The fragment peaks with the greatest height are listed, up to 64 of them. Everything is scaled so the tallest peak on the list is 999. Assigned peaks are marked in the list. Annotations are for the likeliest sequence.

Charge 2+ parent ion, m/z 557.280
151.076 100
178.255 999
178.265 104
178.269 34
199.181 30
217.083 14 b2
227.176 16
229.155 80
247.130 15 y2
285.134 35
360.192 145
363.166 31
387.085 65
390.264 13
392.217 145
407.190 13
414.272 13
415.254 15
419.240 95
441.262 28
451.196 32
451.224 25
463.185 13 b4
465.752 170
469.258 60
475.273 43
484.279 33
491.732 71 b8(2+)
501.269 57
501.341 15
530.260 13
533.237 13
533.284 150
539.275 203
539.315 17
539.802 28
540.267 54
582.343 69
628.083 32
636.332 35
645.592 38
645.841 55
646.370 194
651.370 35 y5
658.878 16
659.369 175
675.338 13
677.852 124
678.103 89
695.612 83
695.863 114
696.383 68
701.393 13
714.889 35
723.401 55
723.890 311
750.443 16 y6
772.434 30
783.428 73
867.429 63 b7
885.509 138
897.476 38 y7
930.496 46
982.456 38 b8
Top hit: SEM[+15.9949]VKLYDL [90%]
Modified residues: oxidation on M3 | Chemical formula: C49H80N10O17S | Theoretical neutral mass: 1112.5424 Da | Share of listed intensity explained: 6% | Bonds covered: 5 of 8 | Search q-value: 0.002 | Source protein: WD repeat-containing protein 82 (WDR82, Q6UXN9) | Location: 168-176 | Taxon: Homo sapiens | Precursor neutral mass: 1112.545 Da

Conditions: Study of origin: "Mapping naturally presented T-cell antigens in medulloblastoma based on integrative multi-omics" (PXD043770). Source species: Homo sapiens. Conditions of this sample: material: brain tumor tissue; clinical group: medulloblastoma; extract: HLA class I immunoprecipitation (W6/32). No protease was used to prepare these peptides. Instrument: Orbitrap Fusion Lumos (fragmentation by CID).